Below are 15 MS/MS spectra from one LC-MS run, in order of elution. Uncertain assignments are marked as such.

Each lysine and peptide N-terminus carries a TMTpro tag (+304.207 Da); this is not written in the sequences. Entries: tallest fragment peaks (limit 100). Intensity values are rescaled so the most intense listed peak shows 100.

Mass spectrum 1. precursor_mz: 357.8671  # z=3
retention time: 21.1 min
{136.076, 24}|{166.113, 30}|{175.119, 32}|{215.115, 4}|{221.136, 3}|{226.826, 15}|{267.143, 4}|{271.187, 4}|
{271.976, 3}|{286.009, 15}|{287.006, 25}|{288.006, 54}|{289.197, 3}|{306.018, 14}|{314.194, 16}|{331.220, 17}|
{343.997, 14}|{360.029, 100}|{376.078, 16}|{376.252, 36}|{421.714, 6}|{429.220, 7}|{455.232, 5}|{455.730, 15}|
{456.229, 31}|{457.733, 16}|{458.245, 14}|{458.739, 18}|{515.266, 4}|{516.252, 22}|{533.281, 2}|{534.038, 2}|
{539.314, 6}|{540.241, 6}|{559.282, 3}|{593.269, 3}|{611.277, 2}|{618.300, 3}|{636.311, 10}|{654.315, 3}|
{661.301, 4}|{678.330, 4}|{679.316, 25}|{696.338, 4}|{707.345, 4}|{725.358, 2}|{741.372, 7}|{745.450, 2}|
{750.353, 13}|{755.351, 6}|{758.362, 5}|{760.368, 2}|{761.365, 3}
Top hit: unidentified

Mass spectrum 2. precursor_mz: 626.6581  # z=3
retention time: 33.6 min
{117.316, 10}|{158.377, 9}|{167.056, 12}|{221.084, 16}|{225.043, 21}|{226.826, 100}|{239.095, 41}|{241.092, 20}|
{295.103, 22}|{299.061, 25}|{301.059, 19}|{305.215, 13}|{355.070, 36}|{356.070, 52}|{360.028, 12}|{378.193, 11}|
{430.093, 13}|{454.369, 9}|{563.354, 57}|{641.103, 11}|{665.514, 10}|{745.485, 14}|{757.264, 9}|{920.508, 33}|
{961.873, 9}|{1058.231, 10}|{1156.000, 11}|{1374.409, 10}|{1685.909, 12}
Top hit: unidentified

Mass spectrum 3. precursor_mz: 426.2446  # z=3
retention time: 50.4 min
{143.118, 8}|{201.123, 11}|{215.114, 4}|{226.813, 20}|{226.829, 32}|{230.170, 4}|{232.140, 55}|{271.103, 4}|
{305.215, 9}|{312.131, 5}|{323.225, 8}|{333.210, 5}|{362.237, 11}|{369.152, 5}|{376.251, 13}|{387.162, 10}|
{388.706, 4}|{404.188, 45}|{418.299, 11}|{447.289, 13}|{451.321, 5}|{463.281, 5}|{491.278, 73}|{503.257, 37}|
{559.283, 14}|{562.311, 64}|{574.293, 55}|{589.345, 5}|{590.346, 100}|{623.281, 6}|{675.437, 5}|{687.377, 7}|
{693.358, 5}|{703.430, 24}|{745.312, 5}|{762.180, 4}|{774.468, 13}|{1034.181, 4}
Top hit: unknown

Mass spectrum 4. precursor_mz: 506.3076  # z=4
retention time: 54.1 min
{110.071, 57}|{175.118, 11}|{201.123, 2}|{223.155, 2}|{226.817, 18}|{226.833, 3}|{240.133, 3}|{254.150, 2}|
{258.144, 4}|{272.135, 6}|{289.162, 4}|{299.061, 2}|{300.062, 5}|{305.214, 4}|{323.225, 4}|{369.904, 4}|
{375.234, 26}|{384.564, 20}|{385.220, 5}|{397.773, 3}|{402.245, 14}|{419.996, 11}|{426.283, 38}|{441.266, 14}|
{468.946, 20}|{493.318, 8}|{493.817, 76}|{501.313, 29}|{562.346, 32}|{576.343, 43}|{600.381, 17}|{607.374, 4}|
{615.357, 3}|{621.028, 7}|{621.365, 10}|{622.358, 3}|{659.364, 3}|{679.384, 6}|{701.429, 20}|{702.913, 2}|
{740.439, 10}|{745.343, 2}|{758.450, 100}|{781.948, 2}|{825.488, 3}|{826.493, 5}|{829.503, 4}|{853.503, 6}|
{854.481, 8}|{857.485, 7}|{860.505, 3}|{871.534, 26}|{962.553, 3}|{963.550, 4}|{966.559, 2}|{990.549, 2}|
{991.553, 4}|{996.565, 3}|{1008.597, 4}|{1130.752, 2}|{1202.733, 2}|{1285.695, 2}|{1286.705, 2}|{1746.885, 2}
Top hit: KGGYHLGTVVLNR
ID confidence: 0.98
Runners-up: none
What each peak is: 175.118 is y1 +R | 289.162 is y2 +N | 402.245 is y3 +L | 501.313 is y4 +V | 600.381 is y5 +V | 701.429 is y6 +T | 758.450 is y7 +G | 871.534 is y8 +L | 1008.597 is y9 +H | 1285.695 is y12 +GGY | 397.773 is b2²⁺ +KG | 426.283 is b3²⁺ +G | 576.343 is b5²⁺ +YH | 384.564 is b5³⁺ | 441.266 is b7³⁺ +LG | 272.135 is y2-NH3 | 385.220 is y3-NH3 | 740.439 is y7-H2O | 702.913 is b8-H2O²⁺ | 201.123 is internal TV | 240.133 is internal GTV-H2O | 258.144 is internal GTV | 110.071 is H immonium | 305.214 is cleaved tag | 1286.705 is y12 isotope

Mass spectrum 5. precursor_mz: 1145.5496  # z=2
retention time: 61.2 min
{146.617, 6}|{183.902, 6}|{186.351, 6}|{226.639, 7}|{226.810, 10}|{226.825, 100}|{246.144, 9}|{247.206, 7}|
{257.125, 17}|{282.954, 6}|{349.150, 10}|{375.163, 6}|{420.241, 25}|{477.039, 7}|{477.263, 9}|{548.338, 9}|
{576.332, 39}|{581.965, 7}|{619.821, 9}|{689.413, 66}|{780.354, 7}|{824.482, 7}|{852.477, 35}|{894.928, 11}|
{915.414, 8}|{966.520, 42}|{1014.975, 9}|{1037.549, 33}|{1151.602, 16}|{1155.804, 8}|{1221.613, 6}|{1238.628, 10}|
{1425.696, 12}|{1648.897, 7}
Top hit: none found

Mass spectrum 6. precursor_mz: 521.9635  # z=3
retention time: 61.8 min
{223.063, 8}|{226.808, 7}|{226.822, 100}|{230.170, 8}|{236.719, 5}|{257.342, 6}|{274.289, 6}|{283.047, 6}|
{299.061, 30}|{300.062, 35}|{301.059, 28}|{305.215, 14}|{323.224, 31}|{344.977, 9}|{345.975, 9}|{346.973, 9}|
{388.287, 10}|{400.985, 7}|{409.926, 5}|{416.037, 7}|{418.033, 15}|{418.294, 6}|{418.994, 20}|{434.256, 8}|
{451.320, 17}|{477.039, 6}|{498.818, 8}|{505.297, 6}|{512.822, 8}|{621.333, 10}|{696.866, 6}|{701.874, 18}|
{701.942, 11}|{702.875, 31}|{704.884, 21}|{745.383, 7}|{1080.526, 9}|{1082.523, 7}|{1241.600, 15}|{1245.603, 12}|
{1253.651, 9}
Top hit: not identified

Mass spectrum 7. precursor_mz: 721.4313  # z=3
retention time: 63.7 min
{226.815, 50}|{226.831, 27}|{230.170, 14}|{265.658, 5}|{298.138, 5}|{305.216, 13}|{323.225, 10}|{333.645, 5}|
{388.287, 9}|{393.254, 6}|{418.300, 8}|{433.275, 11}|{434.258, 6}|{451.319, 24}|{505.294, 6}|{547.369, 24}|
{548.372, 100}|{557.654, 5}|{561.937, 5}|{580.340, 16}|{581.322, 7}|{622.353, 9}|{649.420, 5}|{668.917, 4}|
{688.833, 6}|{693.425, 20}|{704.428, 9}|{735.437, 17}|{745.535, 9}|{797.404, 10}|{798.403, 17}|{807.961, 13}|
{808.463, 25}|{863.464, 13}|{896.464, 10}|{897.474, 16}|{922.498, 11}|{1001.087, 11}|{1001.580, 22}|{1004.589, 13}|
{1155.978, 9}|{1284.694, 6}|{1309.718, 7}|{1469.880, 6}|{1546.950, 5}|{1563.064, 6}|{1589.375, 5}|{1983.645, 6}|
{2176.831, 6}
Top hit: QFLPGGKYDPK
ID confidence: 0.90
Runners-up: none
What each peak is: 451.319 is y1 +K | 548.372 is y2 +P | 735.437 is y8²⁺ | 433.275 is b1 +Q | 580.340 is b2 +F | 693.425 is b3 +L | 668.917 is b7²⁺ | 807.961 is b9²⁺ +YD | 922.498 is internal PGGKYD | 305.216 is cleaved tag | 808.463 is b9²⁺ isotope

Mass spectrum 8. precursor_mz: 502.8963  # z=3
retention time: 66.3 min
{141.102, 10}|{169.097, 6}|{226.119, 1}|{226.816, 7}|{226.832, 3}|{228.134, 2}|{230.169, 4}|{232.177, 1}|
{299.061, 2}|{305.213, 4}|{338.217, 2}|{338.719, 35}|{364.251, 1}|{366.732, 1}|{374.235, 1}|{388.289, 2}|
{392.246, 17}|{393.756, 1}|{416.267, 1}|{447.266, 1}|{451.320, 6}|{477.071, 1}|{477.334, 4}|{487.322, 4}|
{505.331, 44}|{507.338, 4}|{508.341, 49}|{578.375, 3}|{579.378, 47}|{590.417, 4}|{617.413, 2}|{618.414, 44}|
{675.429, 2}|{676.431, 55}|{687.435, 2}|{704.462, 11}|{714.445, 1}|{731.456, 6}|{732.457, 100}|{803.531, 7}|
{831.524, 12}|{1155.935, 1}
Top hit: no confident match
Seems to contain ions of: SLLNVPAGK [z=3] - 451.320 is y1 | 505.331 is b2 | 508.341 is y2 | 579.378 is y3 | 618.414 is b3 | 676.431 is y4 | 732.457 is b4 | 831.524 is b5

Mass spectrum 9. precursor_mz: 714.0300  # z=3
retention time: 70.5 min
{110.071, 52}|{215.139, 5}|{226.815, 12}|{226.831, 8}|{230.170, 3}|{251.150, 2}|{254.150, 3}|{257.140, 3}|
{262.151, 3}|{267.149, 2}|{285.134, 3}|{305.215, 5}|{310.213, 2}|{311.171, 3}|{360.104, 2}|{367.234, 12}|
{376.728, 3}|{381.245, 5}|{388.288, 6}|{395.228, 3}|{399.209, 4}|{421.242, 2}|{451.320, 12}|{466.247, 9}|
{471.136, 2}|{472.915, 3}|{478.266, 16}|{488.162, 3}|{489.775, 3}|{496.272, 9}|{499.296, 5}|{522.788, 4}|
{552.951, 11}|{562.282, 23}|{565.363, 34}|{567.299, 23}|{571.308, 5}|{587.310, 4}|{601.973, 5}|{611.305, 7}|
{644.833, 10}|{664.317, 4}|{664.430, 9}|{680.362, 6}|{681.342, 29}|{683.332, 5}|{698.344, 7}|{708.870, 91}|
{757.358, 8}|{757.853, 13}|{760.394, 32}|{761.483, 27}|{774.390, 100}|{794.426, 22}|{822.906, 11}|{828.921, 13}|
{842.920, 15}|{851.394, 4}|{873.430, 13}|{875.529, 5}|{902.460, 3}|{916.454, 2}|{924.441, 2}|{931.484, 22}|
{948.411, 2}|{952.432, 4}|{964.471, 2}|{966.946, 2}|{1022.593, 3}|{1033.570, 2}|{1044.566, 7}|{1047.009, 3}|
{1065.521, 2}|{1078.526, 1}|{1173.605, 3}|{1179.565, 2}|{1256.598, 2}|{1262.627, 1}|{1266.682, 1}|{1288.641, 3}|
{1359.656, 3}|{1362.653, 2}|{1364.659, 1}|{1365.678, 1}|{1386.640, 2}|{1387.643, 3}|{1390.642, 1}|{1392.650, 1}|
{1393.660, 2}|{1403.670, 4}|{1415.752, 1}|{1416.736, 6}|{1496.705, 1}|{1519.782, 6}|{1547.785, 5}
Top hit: unassigned
Seems to contain ions of: GHPRPEYFAGMHFFNPVNK [z=4] - 451.320 is y1 | 499.296 is b2 | 565.363 is y2 | 664.430 is y3 | 761.483 is y4 | 875.529 is y5 | 1022.593 is y6 | 1416.736 is b10

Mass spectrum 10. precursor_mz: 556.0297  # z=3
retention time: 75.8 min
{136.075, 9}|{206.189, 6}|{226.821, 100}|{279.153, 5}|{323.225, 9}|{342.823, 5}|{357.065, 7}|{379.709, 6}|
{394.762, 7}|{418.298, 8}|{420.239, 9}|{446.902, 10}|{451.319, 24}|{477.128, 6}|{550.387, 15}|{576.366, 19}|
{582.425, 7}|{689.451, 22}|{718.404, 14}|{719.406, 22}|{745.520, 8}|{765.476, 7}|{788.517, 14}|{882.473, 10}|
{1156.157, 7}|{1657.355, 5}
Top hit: ATVIVLSQVK
ID confidence: 0.99
Runners-up: none
What each peak is: 451.319 is y1 +K | 550.387 is y2 +V | 765.476 is y4 +SQ | 576.366 is b3 +ATV | 689.451 is b4 +I | 788.517 is b5 +V

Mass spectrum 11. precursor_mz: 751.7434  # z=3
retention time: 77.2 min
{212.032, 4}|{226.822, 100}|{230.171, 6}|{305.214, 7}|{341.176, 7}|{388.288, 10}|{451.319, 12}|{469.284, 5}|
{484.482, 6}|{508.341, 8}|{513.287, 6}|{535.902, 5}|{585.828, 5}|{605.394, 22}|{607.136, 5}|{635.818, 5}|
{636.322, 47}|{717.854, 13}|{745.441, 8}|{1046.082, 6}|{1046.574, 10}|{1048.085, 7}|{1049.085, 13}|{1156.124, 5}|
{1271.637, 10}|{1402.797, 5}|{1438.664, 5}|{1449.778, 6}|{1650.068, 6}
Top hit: RNYSSIMDYLTPGK
ID confidence: 0.90
Runners-up: none
What each peak is: 451.319 is y1 +K | 508.341 is y2 +G | 605.394 is y3 +P | 513.287 is b6²⁺ | 1271.637 is b8 +MD | 636.322 is b8²⁺ | 717.854 is b9²⁺ +Y | 305.214 is cleaved tag

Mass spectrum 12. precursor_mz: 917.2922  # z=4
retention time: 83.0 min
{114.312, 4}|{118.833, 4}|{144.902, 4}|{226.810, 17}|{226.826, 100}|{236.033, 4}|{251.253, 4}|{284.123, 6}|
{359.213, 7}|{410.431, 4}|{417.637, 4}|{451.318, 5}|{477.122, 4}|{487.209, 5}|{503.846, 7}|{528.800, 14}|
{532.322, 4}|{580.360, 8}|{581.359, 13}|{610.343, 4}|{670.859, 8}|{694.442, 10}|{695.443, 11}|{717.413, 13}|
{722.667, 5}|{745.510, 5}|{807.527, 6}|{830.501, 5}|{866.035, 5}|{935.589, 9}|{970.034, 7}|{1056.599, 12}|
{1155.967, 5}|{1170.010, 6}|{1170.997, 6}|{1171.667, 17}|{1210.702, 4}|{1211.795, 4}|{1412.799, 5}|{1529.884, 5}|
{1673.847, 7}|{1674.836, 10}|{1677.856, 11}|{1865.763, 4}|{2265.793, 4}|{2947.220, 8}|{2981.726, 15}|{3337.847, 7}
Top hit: no peptide assigned

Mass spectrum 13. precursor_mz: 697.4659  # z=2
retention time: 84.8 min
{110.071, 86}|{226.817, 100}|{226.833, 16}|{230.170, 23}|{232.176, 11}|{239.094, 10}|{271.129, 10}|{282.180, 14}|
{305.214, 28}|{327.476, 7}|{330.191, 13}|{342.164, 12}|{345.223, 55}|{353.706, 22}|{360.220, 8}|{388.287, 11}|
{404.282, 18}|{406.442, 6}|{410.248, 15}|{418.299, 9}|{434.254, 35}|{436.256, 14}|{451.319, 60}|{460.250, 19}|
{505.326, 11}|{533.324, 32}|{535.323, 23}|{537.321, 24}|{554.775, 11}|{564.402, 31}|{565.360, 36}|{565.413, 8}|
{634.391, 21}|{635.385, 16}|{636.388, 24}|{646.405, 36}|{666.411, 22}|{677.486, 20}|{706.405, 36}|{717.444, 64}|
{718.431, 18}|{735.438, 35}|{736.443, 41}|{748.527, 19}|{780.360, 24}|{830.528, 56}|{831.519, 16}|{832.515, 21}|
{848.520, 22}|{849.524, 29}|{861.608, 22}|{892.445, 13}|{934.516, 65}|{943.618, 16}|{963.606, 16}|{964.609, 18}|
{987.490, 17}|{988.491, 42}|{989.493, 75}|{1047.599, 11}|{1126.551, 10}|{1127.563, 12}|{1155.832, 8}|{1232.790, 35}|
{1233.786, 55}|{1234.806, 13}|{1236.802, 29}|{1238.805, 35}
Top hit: EVLALLK
ID confidence: 0.90
Runners-up: none
What each peak is: 451.319 is y1 +K | 564.402 is y2 +L | 677.486 is y3 +L | 748.527 is y4 +A | 861.608 is y5 +L | 434.254 is b1 +E | 533.324 is b2 +V | 646.405 is b3 +L | 717.444 is b4 +A | 830.528 is b5 +L | 943.618 is b6 +L | 505.326 is a2 | 305.214 is cleaved tag

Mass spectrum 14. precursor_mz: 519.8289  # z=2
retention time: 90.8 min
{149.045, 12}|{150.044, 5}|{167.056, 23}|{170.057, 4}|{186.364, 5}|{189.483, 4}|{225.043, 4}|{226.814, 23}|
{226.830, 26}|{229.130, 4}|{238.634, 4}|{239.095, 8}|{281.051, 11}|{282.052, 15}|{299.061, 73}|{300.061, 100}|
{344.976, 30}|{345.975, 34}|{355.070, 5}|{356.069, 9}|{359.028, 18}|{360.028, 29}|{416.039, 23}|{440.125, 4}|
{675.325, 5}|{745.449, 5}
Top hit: no confident match

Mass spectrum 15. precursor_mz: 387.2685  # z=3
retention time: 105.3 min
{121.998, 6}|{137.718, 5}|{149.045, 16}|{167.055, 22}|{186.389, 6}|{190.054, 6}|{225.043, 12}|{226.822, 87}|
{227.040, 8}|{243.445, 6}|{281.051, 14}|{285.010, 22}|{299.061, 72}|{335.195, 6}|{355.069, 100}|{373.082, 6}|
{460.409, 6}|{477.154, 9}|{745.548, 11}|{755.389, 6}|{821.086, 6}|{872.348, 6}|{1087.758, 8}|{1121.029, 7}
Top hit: no peptide assigned

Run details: Taxon: Bdellovibrio bacteriovorus HD100. Experimental condition: strain: HD100 and K-12 MG1655; material: cell pellet; genotype: wild type; medium: Ca/HEPES buffer. The digest was prepared with trypsin. Data were collected on Orbitrap Fusion Lumos.